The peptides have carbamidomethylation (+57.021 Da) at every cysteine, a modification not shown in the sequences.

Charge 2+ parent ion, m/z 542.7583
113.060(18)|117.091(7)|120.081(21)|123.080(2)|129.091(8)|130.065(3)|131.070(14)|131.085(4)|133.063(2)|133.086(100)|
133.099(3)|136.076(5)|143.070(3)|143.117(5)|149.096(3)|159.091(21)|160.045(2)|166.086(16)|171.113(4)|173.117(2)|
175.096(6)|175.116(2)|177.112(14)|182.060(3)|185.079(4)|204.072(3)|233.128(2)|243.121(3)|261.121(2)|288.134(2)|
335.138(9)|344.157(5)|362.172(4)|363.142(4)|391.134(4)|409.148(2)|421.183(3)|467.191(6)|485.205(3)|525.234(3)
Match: VASNPYTWF (very low, 25%); alternatively other (moderate, 75%)
Neutral mass: 1083.502 Da
Identified fragments:
113.060(18) [?]|117.091(7) [?]|120.081(21) [Imm-F]|123.080(2) [?]|129.091(8) [?]|130.065(3) [?]|131.070(14) [?]|131.085(4) [?]|133.063(2) [?]|133.086(100) [?]|
133.099(3) [?]|136.076(5) [Imm-Y]|143.070(3) [?]|143.117(5) [a2+]|149.096(3) [?]|159.091(21) [Imm-W]|160.045(2) [?]|166.086(16) [y1+]|171.113(4) [b2+]|173.117(2) [?]|
175.096(6) [?]|175.116(2) [?]|177.112(14) [?]|182.060(3) [?]|185.079(4) [?]|204.072(3) [?]|233.128(2) [?]|243.121(3) [?]|261.121(2) [?]|288.134(2) [?]|
335.138(9) [?]|344.157(5) [?]|362.172(4) [int. PYT]|363.142(4) [?]|391.134(4) [?]|409.148(2) [?]|421.183(3) [?]|467.191(6) [?]|485.205(3) [?]|525.234(3) [?]

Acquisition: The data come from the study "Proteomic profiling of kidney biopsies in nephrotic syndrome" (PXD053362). Sample origin: Homo sapiens. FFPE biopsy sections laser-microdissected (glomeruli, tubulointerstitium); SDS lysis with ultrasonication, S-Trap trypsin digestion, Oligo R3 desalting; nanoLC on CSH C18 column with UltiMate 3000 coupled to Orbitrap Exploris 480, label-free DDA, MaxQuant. The sample: material: laser-microdissected kidney biopsy tissue (FFPE); clinical group: idiopathic nephrotic syndrome. Protease: trypsin. MS instrument: Orbitrap Exploris 480 | fragmentation: HCD.